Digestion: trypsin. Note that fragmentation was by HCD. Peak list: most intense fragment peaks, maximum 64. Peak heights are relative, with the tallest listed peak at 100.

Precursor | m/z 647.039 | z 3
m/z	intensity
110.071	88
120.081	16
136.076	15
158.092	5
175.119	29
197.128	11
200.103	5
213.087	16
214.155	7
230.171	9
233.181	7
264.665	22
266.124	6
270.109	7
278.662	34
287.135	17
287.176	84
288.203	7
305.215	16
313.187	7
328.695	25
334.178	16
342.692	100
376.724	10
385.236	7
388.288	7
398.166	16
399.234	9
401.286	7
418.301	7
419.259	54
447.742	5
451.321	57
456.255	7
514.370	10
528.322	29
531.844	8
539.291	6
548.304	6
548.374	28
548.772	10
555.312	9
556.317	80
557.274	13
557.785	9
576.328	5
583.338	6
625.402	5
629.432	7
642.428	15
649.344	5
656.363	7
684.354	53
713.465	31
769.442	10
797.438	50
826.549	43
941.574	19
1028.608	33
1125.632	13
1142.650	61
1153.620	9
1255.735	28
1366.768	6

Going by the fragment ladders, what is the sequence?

The 3+ precursor ion, m/z 647.039, has neutral mass 1938.095 Da.

With water plus a proton (19.018) as the starting point, the y ladder from the C-terminus reads:
y1 175.119: +156.101 = R
y2 288.203: +113.084 = L/I
y3 401.286: +113.083 = L/I
y4 514.370: +113.084 = L/I
y5 642.428: +128.058 = Q
y6 713.465: +71.037 = A
y7 826.549: +113.084 = L/I
y8 941.574: +115.025 = D
y9 1028.608: +87.034 = S
y10 1142.650: +114.042 = N
y11 1255.735: +113.085 = L/I
Last y ion to whole peptide (MH+): 683.37 = an unresolved gap

b-ion series, N-terminus onward, starting at 1.007 (a proton):
b1 419.259: +418.252 = N with the terminal +304.21
b2 556.317: +137.058 = H

Given the precursor mass, the b ion at 556.317 and the y ion at 1255.735 break bonds that are 128.06 apart: Q

The matched peptide reads [TMTpro]-NHQINSDLAQLLLR and has a calculated mass of 1938.097 Da. The steps do not tell L from I, so the letters chosen there are not shown by the ladders.

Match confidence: very strong, 99%
Fragment ions: 110.07 (imm. H); 158.09 (y1-17); 175.12 (y1); 200.10 (internal AQ); 266.12 (internal HQ); 278.66 (b2(2+)); 288.20 (y2); 305.22 (whole tag); 313.19 (internal LAQ); 334.18 (b3-17(2+)); 342.69 (b3(2+)); 399.23 (b4(2+)); 401.29 (y3); 419.26 (b1); 447.74 (b5-17(2+)); 456.26 (b5(2+)); 514.37 (y4); 528.32 (a2); 539.29 (b2-17); 548.77 (b7-17(2+)); 556.32 (b2); 625.40 (y5-17); 642.43 (y5); 649.34 (b9(2+)); 713.47 (y6); 826.55 (y7); 941.57 (y8); 1028.61 (y9); 1125.63 (y10-17); 1142.65 (y10); 1255.74 (y11); 1366.77 (y12-17)